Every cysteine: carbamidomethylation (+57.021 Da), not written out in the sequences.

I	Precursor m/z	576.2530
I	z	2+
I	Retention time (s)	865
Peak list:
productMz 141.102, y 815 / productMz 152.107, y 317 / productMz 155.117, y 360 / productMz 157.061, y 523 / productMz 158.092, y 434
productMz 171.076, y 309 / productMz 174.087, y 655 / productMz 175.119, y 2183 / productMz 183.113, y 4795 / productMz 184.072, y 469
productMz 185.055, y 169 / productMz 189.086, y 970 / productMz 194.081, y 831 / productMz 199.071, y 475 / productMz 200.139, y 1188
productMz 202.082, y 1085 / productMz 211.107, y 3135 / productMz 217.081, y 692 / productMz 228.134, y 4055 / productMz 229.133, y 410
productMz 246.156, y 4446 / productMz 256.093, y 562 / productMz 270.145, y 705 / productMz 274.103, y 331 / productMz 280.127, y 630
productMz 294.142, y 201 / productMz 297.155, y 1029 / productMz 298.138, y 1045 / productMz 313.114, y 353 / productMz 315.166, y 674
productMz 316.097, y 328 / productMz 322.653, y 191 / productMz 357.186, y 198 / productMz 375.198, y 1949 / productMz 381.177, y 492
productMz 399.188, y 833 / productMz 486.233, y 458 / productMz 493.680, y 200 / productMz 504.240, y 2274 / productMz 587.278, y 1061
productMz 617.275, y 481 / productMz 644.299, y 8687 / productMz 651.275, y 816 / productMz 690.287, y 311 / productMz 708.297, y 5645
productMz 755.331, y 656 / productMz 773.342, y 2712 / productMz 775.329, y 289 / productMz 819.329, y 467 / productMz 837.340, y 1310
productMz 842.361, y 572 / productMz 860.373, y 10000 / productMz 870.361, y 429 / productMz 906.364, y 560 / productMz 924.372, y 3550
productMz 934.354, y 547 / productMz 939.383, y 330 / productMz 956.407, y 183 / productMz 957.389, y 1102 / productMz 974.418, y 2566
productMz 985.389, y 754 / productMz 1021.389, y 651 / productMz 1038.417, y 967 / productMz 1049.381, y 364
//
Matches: {"LNSEGM[Oxidation]EEAR": 0.99}
Chemical formula: C44H74N14O20S; Theoretical neutral mass: 1150.4925 Da; Precursor mass error: -0.9 ppm; Share of listed intensity explained: 78%; Bonds covered: 9 of 9; Organism: Homo sapiens
Fragment annotation:
* 175.12 = y1
* 246.16 = y2
* 375.20 = y3
* 504.24 = y4
* 651.28 = y5
* 708.30 = y6
* 837.34 = y7
* 924.37 = y8
* 1038.42 = y9
* 228.13 = b2
* 315.17 = b3
* 158.09 = y1-17
* 357.19 = y3-18
* 486.23 = y4-18
* 587.28 = y5-64
* 644.30 = y6-64
* 690.29 = y6-18
* 773.34 = y7-64
* 819.33 = y7-18
* 860.37 = y8-64
* 974.42 = y9-64
* 1021.39 = y9-17
* 211.11 = b2-17
* 297.16 = b3-18
* 298.14 = b3-17
* 200.14 = a2
* 174.09 = int NS-28
* 184.07 = int NS-18
* 189.09 = int SE-28
* 199.07 = int SE-18
* 202.08 = int NS
* 217.08 = int SE
* 256.09 = int SEG-18
* 274.10 = int SEG

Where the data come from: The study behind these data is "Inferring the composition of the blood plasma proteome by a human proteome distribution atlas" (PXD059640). Sample organism: Homo sapiens. Digestion: trypsin. The mass spectrometer used was Q Exactive, with HCD as the fragmentation method.